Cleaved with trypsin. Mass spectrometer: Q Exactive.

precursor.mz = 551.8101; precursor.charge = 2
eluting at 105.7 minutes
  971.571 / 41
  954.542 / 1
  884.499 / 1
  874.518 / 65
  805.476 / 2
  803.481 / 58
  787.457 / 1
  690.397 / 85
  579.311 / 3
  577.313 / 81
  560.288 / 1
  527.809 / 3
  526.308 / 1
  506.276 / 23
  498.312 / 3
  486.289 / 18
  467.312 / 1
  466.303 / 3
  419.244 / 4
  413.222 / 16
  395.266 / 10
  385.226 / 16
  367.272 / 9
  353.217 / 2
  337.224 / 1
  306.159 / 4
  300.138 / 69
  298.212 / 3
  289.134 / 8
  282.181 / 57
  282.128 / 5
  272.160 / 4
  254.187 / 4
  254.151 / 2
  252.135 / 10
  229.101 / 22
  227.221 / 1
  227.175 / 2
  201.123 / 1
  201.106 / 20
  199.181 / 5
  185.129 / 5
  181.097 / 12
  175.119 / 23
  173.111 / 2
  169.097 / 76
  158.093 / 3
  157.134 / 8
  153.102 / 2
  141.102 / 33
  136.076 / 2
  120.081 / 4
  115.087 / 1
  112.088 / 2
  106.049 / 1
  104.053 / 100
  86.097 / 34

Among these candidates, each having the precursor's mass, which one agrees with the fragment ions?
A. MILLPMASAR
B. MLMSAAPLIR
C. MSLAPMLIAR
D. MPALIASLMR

It is D, MPALIASLMR.

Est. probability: 0.99
Ion assignments:
* 104.053 = Imm-M
* 690.397 = y6
* 577.313 = y5
* 169.097 = internal PA
* 300.138 = b3
* 874.518 = y8
* 803.481 = y7
* 282.181 = internal PAL
* 971.571 = y9
* 86.097 = Imm-L/I
* 141.102 = internal PA-CO
* 175.119 = y1
* 506.276 = y4
* 229.101 = b2
* 201.106 = a2
* 486.289 = y9²⁺
* 385.226 = a4
* 413.222 = b4
* 395.266 = internal PALI
* 289.134 = y2-NH3
* 157.134 = internal AL-CO
* 199.181 = internal LI-CO
* 185.129 = internal AL
* 282.128 = b3-H2O
* 306.159 = y2
* 419.244 = y3
* 272.160 = internal IAS
* 298.212 = internal ALI
* 498.312 = a5
* 466.303 = internal PALIA
* 158.093 = y1-NH3
* 227.175 = internal LI
* 254.151 = internal IAS-H2O
* 112.088 = Imm-R-NH3
* 560.288 = y5-NH3
* 954.542 = y9-NH3
* 526.308 = b5
* 201.123 = internal SL